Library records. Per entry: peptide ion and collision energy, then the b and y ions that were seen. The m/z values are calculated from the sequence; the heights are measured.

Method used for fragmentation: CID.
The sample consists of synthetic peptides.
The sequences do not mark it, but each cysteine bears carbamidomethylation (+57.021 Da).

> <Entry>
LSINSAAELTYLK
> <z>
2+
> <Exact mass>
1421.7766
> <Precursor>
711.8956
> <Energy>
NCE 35
260.197 ... 6 (y2)
314.207 ... 8 (b3)
383.721 ... 3 (y6^2)
423.260 ... 27 (y3)
428.250 ... 5 (b4)
454.758 ... 3 (y8^2)
498.274 ... 8 (y9^2)
515.282 ... 14 (b5)
524.308 ... 45 (y4)
555.295 ... 5 (y10^2)
586.320 ... 14 (b6)
611.838 ... 4 (y11^2)
637.392 ... 32 (y5)
655.354 ... 13 (y12^2)
657.357 ... 9 (b7)
766.435 ... 47 (y6)
786.399 ... 9 (b8)
837.472 ... 100 (y7)
899.483 ... 13 (b9)
908.509 ... 58 (y8)
995.541 ... 40 (y9)
1000.531 ... 12 (b10)
1109.584 ... 28 (y10)
1163.594 ... 6 (b11)
1276.678 ... 14 (b12)
1309.700 ... 3 (y12)

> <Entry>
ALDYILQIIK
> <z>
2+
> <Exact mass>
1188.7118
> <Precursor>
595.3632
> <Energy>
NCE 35
185.128 ... 12 (b2)
260.197 ... 15 (y2)
300.155 ... 25 (b3)
373.281 ... 26 (y3)
445.789 ... 1 (y7^2)
463.219 ... 29 (b4)
501.340 ... 77 (y4)
503.303 ... 8 (y8^2)
559.845 ... 4 (y9^2)
576.303 ... 54 (b5)
614.424 ... 95 (y5)
689.387 ... 54 (b6)
727.508 ... 55 (y6)
817.445 ... 23 (b7)
890.571 ... 39 (y7)
930.529 ... 31 (b8)
1005.598 ... 100 (y8)
1043.614 ... 74 (b9)

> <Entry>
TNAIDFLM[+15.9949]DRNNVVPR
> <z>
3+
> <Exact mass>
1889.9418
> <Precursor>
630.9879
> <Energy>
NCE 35
216.098 ... 11 (b2)
272.172 ... 1 (y2)
287.135 ... 12 (b3)
371.240 ... 5 (y3)
400.219 ... 6 (b4)
427.751 ... 3 (y7^2)
470.309 ... 2 (y4)
485.265 ... 5 (y8^2)
515.246 ... 3 (b5)
558.783 ... 13 (y9^2)
584.352 ... 1 (y5)
597.285 ... 4 (b10^2)
615.325 ... 9 (y10^2)
654.306 ... 1 (b11^2)
662.314 ... 2 (b6)
688.859 ... 24 (y11^2)
698.394 ... 2 (y6)
711.328 ... 2 (b12^2)
746.372 ... 69 (y12^2)
760.862 ... 4 (b13^2)
775.398 ... 2 (b7)
802.914 ... 73 (y13^2)
810.396 ... 2 (b14^2)
838.433 ... 100 (y14^2)
895.454 ... 3 (y15^2)

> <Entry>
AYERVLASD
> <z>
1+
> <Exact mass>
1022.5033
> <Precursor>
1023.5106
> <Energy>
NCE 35
364.150 ... 4 (b3)
504.266 ... 2 (y5)
520.251 ... 35 (b4)
619.320 ... 14 (b5)
660.367 ... 80 (y6)
732.404 ... 22 (b6)
789.410 ... 9 (y7)
803.441 ... 29 (b7)
890.473 ... 100 (b8)
952.473 ... 4 (y8)

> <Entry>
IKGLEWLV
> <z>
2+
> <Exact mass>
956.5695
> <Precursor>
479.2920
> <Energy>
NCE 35
206.650 ... 3 (b4^2)
231.170 ... 14 (y2)
242.186 ... 13 (b2)
299.208 ... 2 (b3)
364.211 ... 3 (b6^2)
412.292 ... 26 (b4)
417.250 ... 21 (y3)
420.753 ... 86 (b7^2)
541.334 ... 37 (b5)
546.292 ... 16 (y4)
716.398 ... 16 (y6)
727.414 ... 38 (b6)
840.498 ... 100 (b7)
844.493 ... 5 (y7)

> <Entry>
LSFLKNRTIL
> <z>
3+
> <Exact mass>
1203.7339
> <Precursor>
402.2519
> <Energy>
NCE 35
201.123 ... 13 (b2)
372.740 ... 4 (y6^2)
429.282 ... 10 (y7^2)
480.785 ... 4 (b8^2)
502.335 ... 94 (y4)
537.327 ... 17 (b9^2)
546.332 ... 100 (y9^2)
616.378 ... 1 (y5)

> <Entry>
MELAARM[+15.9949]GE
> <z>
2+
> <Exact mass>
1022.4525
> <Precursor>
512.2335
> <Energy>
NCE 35
205.082 ... 4 (y2)
261.090 ... 55 (b2)
325.650 ... 2 (y6^2)
352.117 ... 11 (y3)
374.174 ... 38 (b3)
382.192 ... 20 (y7^2)
410.196 ... 8 (b7^2)
438.707 ... 13 (b8^2)
445.212 ... 36 (b4)
446.713 ... 13 (y8^2)
508.218 ... 2 (y4)
579.255 ... 57 (y5)
650.293 ... 69 (y6)
672.350 ... 14 (b6)
763.377 ... 100 (y7)
819.385 ... 7 (b7)
876.407 ... 6 (b8)
892.419 ... 9 (y8)

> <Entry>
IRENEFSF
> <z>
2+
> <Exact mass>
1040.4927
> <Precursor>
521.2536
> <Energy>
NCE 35
166.086 ... 47 (y1)
253.118 ... 63 (y2)
270.192 ... 6 (b2)
395.198 ... 5 (b6^2)
399.235 ... 2 (b3)
400.187 ... 20 (y3)
438.714 ... 56 (b7^2)
464.712 ... 2 (y7^2)
513.278 ... 63 (b4)
642.321 ... 24 (b5)
643.272 ... 7 (y5)
772.315 ... 7 (y6)
789.389 ... 100 (b6)
876.421 ... 100 (b7)